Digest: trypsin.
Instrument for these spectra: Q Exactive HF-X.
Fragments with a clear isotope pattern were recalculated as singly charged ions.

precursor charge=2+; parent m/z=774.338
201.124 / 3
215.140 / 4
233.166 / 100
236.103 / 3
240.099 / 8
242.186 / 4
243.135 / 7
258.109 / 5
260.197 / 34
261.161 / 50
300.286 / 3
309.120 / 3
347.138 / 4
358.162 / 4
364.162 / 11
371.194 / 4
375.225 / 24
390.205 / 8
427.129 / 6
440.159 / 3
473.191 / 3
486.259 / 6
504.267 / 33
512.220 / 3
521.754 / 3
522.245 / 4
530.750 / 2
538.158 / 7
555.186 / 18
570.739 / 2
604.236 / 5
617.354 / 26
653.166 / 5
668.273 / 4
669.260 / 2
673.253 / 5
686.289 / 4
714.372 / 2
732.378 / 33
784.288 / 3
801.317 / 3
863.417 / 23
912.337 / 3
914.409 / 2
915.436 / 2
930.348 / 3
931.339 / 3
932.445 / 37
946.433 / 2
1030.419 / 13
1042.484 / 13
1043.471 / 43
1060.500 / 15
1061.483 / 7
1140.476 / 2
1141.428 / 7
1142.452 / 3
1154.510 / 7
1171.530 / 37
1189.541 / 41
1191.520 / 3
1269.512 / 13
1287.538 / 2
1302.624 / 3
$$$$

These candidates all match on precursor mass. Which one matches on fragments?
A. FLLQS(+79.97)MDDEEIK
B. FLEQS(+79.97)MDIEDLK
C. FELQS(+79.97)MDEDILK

Result: B, FLEQS(+79.97)MDIEDLK. Compare the matched b and y ions: 3 for A, 11 for B and 7 for C.

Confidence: 99%
Fragment assignments:
- internal LE-CO, 215.140
- a2, 233.166
- internal EQ-H2O, 240.099
- y2-H2O, 242.186
- internal LE, 243.135
- internal EQ, 258.109
- y2, 260.197
- b2, 261.161
- internal DIE, 358.162
- internal LEQ, 371.194
- y3, 375.225
- b3, 390.205
- internal DIED, 473.191
- y4-H2O, 486.259
- y4, 504.267
- y9-H3PO4(2+), 530.750
- y9-H2O(2+), 570.739
- y5, 617.354
- y6-H2O, 714.372
- y6, 732.378
- y7, 863.417
- b7, 931.339
- y8-H3PO4, 932.445
- b8-H3PO4, 946.433
- y8, 1030.419
- y9-H3PO4, 1060.500
- y9-H2O, 1140.476
- y10-H3PO4, 1189.541
- y10-H2O, 1269.512
- y10, 1287.538
- y11-H3PO4, 1302.624